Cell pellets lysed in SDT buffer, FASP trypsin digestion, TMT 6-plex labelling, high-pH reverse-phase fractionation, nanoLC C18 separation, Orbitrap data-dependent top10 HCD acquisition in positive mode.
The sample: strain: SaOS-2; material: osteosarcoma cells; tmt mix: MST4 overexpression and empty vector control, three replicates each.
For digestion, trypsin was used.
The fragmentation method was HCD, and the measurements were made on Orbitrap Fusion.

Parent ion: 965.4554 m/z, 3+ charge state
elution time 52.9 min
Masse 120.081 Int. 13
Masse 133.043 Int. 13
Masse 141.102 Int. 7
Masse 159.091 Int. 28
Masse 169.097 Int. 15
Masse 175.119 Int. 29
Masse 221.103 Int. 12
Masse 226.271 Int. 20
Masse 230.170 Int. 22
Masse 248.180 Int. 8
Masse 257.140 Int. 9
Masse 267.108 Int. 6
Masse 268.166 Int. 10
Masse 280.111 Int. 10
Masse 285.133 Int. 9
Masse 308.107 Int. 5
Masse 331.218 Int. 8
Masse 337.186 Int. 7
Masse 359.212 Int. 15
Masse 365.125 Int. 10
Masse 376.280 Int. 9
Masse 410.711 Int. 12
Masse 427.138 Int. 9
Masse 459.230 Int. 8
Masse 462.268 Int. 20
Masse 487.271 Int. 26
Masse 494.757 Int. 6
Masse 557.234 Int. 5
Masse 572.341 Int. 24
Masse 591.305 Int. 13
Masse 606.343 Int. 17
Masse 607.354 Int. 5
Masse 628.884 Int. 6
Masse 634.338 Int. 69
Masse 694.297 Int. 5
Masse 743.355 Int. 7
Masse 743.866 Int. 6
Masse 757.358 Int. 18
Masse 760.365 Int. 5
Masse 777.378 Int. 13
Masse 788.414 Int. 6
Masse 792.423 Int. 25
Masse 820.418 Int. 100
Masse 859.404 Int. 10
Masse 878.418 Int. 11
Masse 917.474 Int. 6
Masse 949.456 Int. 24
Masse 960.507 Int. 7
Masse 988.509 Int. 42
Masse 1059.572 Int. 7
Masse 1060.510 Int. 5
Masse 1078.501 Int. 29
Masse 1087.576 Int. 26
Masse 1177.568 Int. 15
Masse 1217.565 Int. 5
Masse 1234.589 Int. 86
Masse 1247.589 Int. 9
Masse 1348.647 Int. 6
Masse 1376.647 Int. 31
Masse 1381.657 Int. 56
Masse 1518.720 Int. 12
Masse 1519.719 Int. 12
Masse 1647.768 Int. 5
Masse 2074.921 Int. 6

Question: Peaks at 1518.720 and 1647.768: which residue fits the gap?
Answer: Subtraction gives 129.048, which matches the residue mass of glutamate (E) (129.043).

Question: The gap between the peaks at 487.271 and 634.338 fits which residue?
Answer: With a residue mass of 147.068, phenylalanine (F) matches the gap of 147.067.

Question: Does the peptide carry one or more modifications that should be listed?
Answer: Yes. Present: a TMT 6/10/11-plex tag on the N-terminus and carbamidomethylation on C8.

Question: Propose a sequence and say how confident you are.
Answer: [TMT6plex]-EQFWPAVC[Carbamidomethyl]EHFGVEATGEESSIR - 99%

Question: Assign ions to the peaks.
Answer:
  120.081 immonium F
  133.043 immonium C(cam)
  141.102 int PA-CO
  159.091 immonium W
  169.097 int PA
  175.119 y1
  230.170 intact tag
  257.140 int HF-CO
  267.108 int EH
  268.166 int PAV
  285.133 int HF
  331.218 a1
  359.212 b1
  427.138 int C[Carbamidomethyl]EH
  462.268 y4
  487.271 b2
  557.234 int PAVC[Carbamidomethyl]E
  591.305 y5
  606.343 a3
  634.338 b3
  694.297 int PAVC[Carbamidomethyl]EH
  757.358 b10++
  777.378 y7
  792.423 a4
  820.418 b4
  859.404 b12++
  878.418 y8
  917.474 b5
  949.456 y9
  960.507 a6
  988.509 b6
  1078.501 y10
  1087.576 b7
  1177.568 y11
  1217.565 y12-NH3
  1234.589 y12
  1348.647 a9
  1376.647 b9
  1381.657 y13
  1518.720 y14
  1519.719 y14 13C
  1647.768 y15

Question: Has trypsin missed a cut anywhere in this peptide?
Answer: No missed cleavages.

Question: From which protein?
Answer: NADPH--cytochrome P450 reductase (POR, P16435), residues 221 to 243.

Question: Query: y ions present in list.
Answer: y1, y4, y5, y7, y8, y9, y10, y11, y12, y13, y14 and y15.

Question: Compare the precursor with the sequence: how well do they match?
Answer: -3.5 ppm, based on a calculated m/z of 965.4587.